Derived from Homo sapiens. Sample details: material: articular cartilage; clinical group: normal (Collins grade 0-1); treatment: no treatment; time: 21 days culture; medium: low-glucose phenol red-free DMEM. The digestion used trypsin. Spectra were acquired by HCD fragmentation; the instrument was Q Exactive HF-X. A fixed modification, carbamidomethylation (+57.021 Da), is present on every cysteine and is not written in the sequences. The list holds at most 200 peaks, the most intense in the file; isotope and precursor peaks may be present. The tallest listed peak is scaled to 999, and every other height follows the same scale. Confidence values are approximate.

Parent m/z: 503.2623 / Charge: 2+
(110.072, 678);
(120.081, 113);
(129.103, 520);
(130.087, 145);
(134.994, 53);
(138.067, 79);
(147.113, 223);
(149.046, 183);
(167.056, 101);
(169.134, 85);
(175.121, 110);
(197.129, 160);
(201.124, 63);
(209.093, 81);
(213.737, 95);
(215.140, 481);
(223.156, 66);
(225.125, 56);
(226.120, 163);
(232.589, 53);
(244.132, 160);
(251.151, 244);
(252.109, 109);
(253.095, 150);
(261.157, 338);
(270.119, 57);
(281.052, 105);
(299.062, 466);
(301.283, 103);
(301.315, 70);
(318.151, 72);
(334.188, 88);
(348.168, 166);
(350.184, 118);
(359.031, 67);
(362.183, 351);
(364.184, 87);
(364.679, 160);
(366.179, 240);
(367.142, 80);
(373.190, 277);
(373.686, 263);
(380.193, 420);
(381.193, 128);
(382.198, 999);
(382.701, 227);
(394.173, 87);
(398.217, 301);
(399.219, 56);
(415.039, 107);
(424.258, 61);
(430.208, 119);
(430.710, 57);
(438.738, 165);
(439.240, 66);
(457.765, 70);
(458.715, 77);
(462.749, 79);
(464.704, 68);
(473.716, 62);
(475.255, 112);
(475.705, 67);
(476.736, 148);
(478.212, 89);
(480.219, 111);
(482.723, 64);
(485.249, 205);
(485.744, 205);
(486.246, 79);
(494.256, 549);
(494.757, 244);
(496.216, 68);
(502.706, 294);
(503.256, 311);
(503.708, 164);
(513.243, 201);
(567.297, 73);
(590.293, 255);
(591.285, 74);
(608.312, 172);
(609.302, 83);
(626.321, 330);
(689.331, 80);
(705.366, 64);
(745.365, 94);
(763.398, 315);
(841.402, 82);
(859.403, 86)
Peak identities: 110.072 is Imm-H, 129.103 is y1-H2O, 130.087 is y1-NH3, 147.113 is y1, 215.140 is a2, 223.156 is int(LH-CO), 225.125 is b2-H2O, 244.132 is y2-NH3, 251.151 is int(LH), 252.109 is int(HN), 253.095 is int(DH), 261.157 is y2, 362.183 is b3-H2O, 364.184 is b6-H2O 2+, 366.179 is int(HLD), 373.190 is b6 2+, 373.686 is y6-NH3 2+, 380.193 is b3, 381.193 is b3 M+1, 382.198 is y6 2+, 382.701 is y6 2+ M+1, 398.217 is y3, 399.219 is y3 M+1, 430.208 is b7 2+, 430.710 is b7 2+ M+1, 438.738 is y7 2+, 439.240 is y7 2+ M+1, 480.219 is int(LDHN), 494.256 is precursor-H2O 2+, 494.757 is precursor-H2O 2+ M+1, 496.216 is y4-NH3, 513.243 is y4, 590.293 is b5-H2O, 608.312 is b5, 609.302 is y5-NH3, 626.321 is y5, 745.365 is b6, 763.398 is y6, 841.402 is b7-H2O, 859.403 is b7
Candidates, best first: {"ELHLDHNK": "almost certain"}
PTMs: none
Precursor error: +6.1 ppm
Share of listed intensity explained: 63%
Bond coverage: 7 of 7
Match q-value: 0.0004
Source protein: Biglycan (BGN, P21810)
Location: 233-240
Taxon: Homo sapiens
Residues whose order the peaks leave open: none